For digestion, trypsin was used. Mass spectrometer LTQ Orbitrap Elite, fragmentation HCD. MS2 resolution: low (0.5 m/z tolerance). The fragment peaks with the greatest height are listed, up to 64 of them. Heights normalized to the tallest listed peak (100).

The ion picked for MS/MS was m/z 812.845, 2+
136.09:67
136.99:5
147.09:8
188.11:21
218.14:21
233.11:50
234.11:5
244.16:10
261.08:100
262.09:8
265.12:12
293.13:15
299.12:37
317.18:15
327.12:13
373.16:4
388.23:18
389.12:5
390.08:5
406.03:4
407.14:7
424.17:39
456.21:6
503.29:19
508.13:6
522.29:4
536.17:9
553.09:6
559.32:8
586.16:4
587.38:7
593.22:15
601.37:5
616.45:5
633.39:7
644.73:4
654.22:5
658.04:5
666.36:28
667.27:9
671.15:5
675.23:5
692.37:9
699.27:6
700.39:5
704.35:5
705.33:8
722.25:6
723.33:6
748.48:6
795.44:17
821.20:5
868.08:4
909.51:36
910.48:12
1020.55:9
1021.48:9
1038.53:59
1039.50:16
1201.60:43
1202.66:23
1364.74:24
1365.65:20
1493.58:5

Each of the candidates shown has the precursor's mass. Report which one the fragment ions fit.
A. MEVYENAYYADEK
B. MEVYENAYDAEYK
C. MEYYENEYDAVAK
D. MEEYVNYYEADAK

Selected: C, MEYYENEYDAVAK. b and y ion matches: 5 for A, 5 for B, 16 for C and 7 for D.

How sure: 99%
What each peak is: 147.09 is y1 +K, 218.14 is y2 +A, 317.18 is y3 +V, 388.23 is y4 +A, 503.29 is y5 +D, 666.36 is y6 +Y, 795.44 is y7 +E, 909.51 is y8 +N, 1038.53 is y9 +E, 1201.60 is y10 +Y, 601.37 is y10++, 1364.74 is y11 +Y, 1493.58 is y12 +E, 261.08 is b2 +ME, 424.17 is b3 +Y, 587.38 is b4 +Y, 299.12 is y3-H2O, 1020.55 is y9-H2O, 406.03 is b3-H2O, 407.14 is b3-NH3, 699.27 is b5-NH3, 233.11 is a2, 559.32 is a4, 136.09 is Y immonium, 389.12 is y4 isotope, 667.27 is y6 isotope, 910.48 is y8 isotope, 1039.50 is y9 isotope, 1202.66 is y10 isotope, 1365.65 is y11 isotope